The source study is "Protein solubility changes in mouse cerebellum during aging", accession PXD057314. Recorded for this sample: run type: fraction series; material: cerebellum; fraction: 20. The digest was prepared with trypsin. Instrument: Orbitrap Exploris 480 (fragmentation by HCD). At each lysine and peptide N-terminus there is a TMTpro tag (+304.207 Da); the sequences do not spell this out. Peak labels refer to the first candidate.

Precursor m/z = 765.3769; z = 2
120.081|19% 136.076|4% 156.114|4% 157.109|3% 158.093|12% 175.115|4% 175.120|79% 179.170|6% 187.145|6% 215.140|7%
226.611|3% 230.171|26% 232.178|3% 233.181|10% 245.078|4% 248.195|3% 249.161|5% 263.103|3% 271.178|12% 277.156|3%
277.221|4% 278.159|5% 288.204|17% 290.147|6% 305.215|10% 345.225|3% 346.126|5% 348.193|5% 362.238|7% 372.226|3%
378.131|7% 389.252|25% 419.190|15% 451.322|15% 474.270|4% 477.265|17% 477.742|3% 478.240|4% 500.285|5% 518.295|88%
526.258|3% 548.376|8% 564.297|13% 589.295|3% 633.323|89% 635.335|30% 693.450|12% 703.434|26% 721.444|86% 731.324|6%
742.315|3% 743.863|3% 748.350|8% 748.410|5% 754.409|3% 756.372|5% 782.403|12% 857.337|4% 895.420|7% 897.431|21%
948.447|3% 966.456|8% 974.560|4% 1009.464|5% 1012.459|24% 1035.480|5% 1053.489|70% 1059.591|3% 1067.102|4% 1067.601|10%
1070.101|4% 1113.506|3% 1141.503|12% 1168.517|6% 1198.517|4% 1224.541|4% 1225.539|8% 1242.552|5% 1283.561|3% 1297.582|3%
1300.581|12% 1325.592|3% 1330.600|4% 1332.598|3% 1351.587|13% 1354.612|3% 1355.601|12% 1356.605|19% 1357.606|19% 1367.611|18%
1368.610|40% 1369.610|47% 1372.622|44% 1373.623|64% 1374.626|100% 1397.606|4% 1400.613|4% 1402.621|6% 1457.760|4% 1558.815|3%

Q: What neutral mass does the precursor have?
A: First m/z − 1.00728, then × 2: 1528.739 Da.

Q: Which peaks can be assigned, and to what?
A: 175.120 is y1 +R, 288.204 is y2 +L, 389.252 is y3 +T, 518.295 is y4 +E, 633.323 is y5 +D, 748.350 is y6 +D, 895.420 is y7 +F, 966.456 is y8 +A, 1053.489 is y9 +S, 1168.517 is y10 +D, 362.238 is b1 +G, 477.265 is b2 +D, 564.297 is b3 +S, 635.335 is b4 +A, 782.403 is b5 +F, 897.431 is b6 +D, 1012.459 is b7 +D, 1141.503 is b8 +E, 1242.552 is b9 +T, 157.109 is y1-H2O, 158.093 is y1-NH3, 271.178 is y2-NH3, 372.226 is y3-NH3, 500.285 is y4-H2O, 731.324 is y6-NH3, 948.447 is y8-H2O, 1035.480 is y9-H2O, 1224.541 is b9-H2O, 754.409 is a5, 1113.506 is a8, 756.372 is precursor-H2O(2+), 187.145 is internal TL-CO, 215.140 is internal TL, 245.078 is internal DE, 263.103 is internal FD, 346.126 is internal DET, 378.131 is internal FDD, 120.081 is imm(F), 305.215 is tag ion

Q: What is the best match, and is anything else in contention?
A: GDSAFDDETLR
Conf.: 99%
Next best: none close

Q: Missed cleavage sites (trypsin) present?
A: There are none.

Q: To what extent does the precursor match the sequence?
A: The calculated m/z equals 765.3738; accordingly, the error equals +4.1 ppm.

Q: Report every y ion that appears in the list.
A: y1, y2, y3, y4, y5, y6, y7, y8, y9 and y10.